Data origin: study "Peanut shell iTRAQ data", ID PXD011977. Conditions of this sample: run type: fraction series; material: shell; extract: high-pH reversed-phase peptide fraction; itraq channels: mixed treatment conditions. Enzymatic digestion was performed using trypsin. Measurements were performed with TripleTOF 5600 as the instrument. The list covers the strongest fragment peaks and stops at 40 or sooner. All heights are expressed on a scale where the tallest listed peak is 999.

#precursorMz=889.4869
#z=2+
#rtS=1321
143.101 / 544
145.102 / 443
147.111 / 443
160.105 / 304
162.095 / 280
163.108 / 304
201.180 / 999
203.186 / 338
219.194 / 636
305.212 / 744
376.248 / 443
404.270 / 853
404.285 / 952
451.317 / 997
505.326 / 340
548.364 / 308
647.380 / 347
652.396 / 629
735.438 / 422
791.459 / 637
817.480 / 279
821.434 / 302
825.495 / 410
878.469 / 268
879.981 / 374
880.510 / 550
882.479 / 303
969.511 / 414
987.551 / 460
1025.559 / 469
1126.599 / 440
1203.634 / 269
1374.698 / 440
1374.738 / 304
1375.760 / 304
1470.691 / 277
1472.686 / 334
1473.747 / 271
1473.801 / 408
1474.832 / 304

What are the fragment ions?
y1 at 451.317, y4 at 791.459, y6 at 1025.559, y7 at 1126.599, y9 at 1374.738, b1 at 404.285, b2 at 505.326, b3 at 652.396, b6 at 987.551, b4-H2O at 735.438, precursor-H2O^2 at 880.510, whole tag at 305.212

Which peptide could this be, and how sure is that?
[+304.2054]-VTFTFSPNEK[+304.2054] (confidence 99%)

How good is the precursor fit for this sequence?
That is an error of -15.7 ppm, since the calculated m/z is 889.5009.

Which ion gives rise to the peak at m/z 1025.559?
That's y6 at m/z 1025.559, in other words the last 6 residues (FSPNEK), charge 1+.